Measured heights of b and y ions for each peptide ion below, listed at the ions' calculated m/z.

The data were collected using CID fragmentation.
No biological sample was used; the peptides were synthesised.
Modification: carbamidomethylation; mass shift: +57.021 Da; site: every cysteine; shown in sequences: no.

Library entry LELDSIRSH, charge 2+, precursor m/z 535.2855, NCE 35
<pre>
[156.077,50] "y1"
[243.134,579] "b2"
[300.167,80] "y5++"
[356.218,70] "b3"
[357.680,40] "y6++"
[399.210,240] "y3"
[414.235,999] "b7++"
[471.245,140] "b4"
[478.743,230] "y8++"
[512.294,340] "y4"
[558.277,30] "b5"
[599.326,460] "y5"
[671.361,30] "b6"
[714.353,549] "y6"
[827.462,909] "b7"
[914.494,150] "b8"
[956.480,30] "y8"
</pre>

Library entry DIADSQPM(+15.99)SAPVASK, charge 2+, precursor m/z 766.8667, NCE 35
<pre>
[229.118,20] "b2"
[234.145,20] "y2"
[300.155,30] "b3"
[305.182,80] "y3"
[415.182,70] "b4"
[452.234,10] "y9++"
[501.303,539] "y5"
[502.214,180] "b5"
[572.340,50] "y6"
[617.293,40] "y12++"
[630.273,340] "b6"
[652.811,180] "y13++"
[659.372,50] "y7"
[806.408,10] "y8"
[874.361,20] "b8"
[903.460,999] "y9"
[961.393,30] "b9"
[1031.519,80] "y10"
[1032.430,370] "b10"
[1118.551,90] "y11"
[1228.551,100] "b12"
[1233.578,40] "y12"
[1299.589,60] "b13"
[1304.615,10] "y13"
[1386.621,30] "b14"
</pre>

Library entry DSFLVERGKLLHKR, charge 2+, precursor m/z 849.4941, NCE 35
<pre>
[440.273,20] "y3"
[463.219,10] "b4"
[504.333,100] "y8++"
[553.357,20] "y4"
[618.388,20] "y10++"
[666.441,20] "y5"
[691.330,20] "b6"
[698.391,50] "b12++"
[748.465,20] "y12++"
[762.438,100] "b13++"
[791.981,999] "y13++"
[794.536,60] "y6"
[851.557,10] "y7"
[1032.547,20] "b9"
[1258.715,30] "b11"
[1395.774,30] "b12"
[1523.869,180] "b13"
</pre>